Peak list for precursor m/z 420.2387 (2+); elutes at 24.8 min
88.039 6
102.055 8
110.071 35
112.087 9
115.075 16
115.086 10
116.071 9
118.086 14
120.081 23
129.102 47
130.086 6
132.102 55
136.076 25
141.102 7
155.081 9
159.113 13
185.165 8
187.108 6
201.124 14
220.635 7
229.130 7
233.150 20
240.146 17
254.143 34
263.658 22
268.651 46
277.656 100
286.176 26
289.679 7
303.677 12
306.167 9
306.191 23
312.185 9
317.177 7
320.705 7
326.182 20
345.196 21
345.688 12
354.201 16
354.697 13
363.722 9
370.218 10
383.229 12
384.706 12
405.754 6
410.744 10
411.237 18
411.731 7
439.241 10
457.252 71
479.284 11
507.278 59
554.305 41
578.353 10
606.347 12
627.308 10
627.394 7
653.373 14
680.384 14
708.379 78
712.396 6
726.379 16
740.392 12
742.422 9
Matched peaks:
132.102,y1+ +L
286.176,y3+ +PG
383.229,y4+ +P
653.373,y7+ +RGG
187.108,b2+ +SV
457.252,b5+ +RGG
229.130,b5++
554.305,b6+ +P
277.656,b6++
326.182,b7++ +P
708.379,b8+ +G
354.697,b8++
439.241,b5-H2O+
268.651,b6-H2O++
317.177,b7-H2O++
345.688,b8-H2O++
159.113,a2+
680.384,a8+
411.237,p-H2O++
411.731,p-NH3++
155.081,int(GP)
370.218,int(VRGG)
112.087,immonium R-NH3
Candidate: SVRGGPPGL - secure, 98%
Mods: none
Molecular formula: C36H62N12O11
Share of listed intensity explained: 49%
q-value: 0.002
Observed mass: 838.463 Da
Order taken from the database: S1-V2, R3-G5

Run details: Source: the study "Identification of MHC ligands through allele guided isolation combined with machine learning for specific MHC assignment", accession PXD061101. Sample species: Homo sapiens. W6/32 immunoprecipitation of MHC class I from CHAPS lysates, TFA elution, split onto C18 Sep-Pak with 5/20/35/50% ACN or sequential elution, C18 desalting; nanoLC (EASY-nLC 1200, C18-AQ, 44 min) on Orbitrap Exploris 480 / Q Exactive, DDA. Conditions of this sample: strain: LP-1; material: cell line MHC class I immunopeptides; extract: 20% acetonitrile C18 elution. No protease digestion was performed before the peptides were measured. Fragmented using HCD.